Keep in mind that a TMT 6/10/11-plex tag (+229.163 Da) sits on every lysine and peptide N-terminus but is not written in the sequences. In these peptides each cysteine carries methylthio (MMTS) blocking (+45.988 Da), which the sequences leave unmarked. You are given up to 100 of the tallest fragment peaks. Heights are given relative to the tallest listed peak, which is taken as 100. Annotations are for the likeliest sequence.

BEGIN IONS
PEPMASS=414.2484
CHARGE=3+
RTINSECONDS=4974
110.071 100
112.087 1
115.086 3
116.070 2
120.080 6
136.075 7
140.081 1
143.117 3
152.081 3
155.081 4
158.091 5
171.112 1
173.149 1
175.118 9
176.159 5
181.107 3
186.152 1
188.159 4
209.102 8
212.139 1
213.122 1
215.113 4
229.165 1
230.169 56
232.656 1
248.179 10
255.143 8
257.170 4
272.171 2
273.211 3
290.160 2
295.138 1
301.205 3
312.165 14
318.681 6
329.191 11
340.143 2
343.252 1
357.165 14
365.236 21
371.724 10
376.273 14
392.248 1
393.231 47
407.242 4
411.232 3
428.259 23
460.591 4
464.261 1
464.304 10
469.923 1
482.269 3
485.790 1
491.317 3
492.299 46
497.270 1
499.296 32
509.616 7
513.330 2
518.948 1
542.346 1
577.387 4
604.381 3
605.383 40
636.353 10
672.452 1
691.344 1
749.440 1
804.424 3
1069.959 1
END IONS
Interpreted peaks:
ion	m/z
imm(H)	110.071
intact tag	230.169
b1	393.231
b2	492.299
b3	605.383
y5	499.296
y4	428.259
a1	365.236
y3-NH3	312.165
y3	329.191
b4 2+	371.724
a2	464.304
y6	636.353
y1	175.118
y2-NH3	255.143
HA internal	209.102
imm(Y)	136.075
y6 2+	318.681
y1-NH3	158.091
GP internal	155.081
a3	577.387
b5 2+	407.242
AV-CO internal	143.117
y4-NH3	411.232
HA-CO internal	181.107
y5-NH3	482.269
y2	272.171
AV internal	171.112
y7	749.440
imm(R-NH3)	112.087
Candidates:
1. YVIHAVGPR | 0.99
Molecular formula: C55[13C]4H94N15[15N]O13 | Error: -4.6 ppm | Explained intensity: 80% | Bond coverage: 8 of 8 | Precursor neutral mass: 1239.723 Da | Stretches of unproven order: none

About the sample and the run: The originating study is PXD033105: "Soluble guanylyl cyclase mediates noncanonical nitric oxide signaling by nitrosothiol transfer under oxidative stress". Species listed for the study: Mus musculus and Rattus norvegicus. The protein sample was treated with trypsin for digestion. MS used: Q Exactive HF.